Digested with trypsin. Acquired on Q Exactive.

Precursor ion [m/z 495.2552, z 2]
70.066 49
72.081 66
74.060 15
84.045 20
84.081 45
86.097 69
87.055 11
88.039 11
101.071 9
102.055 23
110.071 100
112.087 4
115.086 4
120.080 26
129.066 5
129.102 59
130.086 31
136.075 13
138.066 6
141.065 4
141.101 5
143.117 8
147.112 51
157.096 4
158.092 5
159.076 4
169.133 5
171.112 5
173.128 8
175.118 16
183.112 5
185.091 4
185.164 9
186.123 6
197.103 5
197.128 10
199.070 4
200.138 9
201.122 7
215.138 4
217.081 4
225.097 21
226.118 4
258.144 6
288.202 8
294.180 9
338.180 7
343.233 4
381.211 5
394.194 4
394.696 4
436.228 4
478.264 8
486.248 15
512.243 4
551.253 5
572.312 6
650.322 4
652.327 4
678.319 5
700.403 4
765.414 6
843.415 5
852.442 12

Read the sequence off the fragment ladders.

Precursor m/z 495.2552 at 2+ works out to 988.496 Da neutral mass.

The y ladder begins at 19.018 (water plus a proton) and is read from the C-terminus:
y1 147.112: +128.094 = K
y2 294.180: +147.068 = F
y3 381.211: +87.031 = S
y4 478.264: +97.053 = P
y6 652.327: +174.063 = maybe S + S
y7 765.414: +113.087 = L/I
y8 852.442: +87.028 = S
Delta (MH+ - last y): 137.06 = H

b series | from N-terminus | start H+ (1.007):
b2 225.097: +224.090 = perhaps H + S (order unknown)
b3 338.180: +113.083 = L/I
b5 512.243: +174.063 = maybe S + S

These singly charged ions give only part of the sequence: HSL(174.063 Da)PSFK. Read L as L or I.

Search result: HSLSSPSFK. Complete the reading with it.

174.063: SS, 174.064 by calculation
Total: 988.498 Da calculated, 988.496 Da from the precursor.

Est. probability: 99%
Peak identities:
147.112	y1
294.180	y2
381.211	y3
478.264	y4
652.327	y6
765.414	y7
852.442	y8
225.097	b2
338.180	b3
512.243	b5
129.102	y1-H2O
130.086	y1-NH3
678.319	b7-H2O
197.103	a2
486.248	prec-H2O(2+)
157.096	SP-CO internal
173.128	SL-CO internal
183.112	SL-H2O internal
185.091	SP internal
201.122	SL internal
70.066	P immonium
84.081	K-NH3 immonium
86.097	L/I immonium
110.071	H immonium
120.080	F immonium